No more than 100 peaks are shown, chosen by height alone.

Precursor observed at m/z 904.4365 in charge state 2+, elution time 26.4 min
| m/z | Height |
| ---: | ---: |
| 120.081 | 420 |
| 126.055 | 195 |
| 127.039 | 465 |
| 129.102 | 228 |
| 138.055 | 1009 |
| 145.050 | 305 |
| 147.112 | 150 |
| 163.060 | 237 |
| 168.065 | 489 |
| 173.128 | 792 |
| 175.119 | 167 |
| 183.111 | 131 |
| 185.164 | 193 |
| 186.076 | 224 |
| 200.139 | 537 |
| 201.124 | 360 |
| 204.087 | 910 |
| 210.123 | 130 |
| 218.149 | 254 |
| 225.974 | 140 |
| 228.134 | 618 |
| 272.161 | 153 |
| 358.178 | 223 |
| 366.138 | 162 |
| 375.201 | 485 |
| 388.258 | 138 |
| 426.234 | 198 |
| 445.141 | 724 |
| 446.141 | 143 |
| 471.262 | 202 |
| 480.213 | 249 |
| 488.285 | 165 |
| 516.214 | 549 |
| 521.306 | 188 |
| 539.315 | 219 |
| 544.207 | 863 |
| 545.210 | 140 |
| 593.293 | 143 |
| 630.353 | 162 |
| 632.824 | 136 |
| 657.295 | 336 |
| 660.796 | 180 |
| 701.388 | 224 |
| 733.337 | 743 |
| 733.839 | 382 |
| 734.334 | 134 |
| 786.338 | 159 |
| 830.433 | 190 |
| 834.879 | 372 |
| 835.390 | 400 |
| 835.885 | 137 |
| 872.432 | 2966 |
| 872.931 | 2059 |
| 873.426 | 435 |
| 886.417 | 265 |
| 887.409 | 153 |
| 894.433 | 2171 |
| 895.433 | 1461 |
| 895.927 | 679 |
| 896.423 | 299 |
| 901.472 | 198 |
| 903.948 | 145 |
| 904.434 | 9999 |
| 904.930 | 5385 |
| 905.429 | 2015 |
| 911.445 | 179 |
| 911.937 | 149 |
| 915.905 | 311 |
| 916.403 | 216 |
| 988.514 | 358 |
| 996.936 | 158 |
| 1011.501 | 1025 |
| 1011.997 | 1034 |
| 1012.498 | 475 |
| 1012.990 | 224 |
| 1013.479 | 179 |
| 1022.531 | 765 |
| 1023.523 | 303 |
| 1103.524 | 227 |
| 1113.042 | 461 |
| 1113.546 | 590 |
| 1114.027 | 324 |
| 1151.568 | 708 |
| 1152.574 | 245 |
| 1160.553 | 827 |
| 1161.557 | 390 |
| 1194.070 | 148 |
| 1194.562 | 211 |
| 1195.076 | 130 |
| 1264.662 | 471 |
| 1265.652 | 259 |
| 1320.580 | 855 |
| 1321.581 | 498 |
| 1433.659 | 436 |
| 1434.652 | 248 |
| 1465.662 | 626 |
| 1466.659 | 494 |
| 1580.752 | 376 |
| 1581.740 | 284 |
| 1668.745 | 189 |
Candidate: [Gln->pyro-Glu]-QGEM[Oxidation]VLEKPYSEATAR
Probability: 90%
Explained intensity: 57%; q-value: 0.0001; Observed mass: 1806.858 Da; Residues the ladder does not order: Q1-M4, Y10-A15
Fragment assignments:
- y1, 175.12
- y8, 894.43
- y9, 1022.53
- y10, 1151.57
- y11, 1264.66
- y11++, 632.82
- b4, 445.14
- b5, 544.21
- b6, 657.30
- b7, 786.34
- b9, 1011.50
- b6-CH4SO, 593.29
- a5, 516.21
- precursor-CH4SO++, 872.43
- precursor++, 904.43
- b4 13C, 446.14
- b5 13C, 545.21
- precursor-CH4SO++ 13C, 872.93
- precursor-CH4SO++ 13C2, 873.43
- y8 13C, 895.43
- precursor++ 13C, 904.93
- precursor++ 13C2, 905.43
- b9 13C, 1012.50
- y10 13C, 1152.57

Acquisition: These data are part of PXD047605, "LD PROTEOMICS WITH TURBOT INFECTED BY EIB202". Source species: Scophthalmus maximus. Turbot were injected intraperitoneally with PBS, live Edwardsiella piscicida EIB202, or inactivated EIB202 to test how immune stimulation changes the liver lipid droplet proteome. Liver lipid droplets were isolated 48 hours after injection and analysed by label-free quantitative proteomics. The sample: material: liver lipid droplets; time: 48 hours post-injection; treatment: PBS injection (control). Enzyme: trypsin. Note that the data were acquired on Q Exactive HF with HCD fragmentation.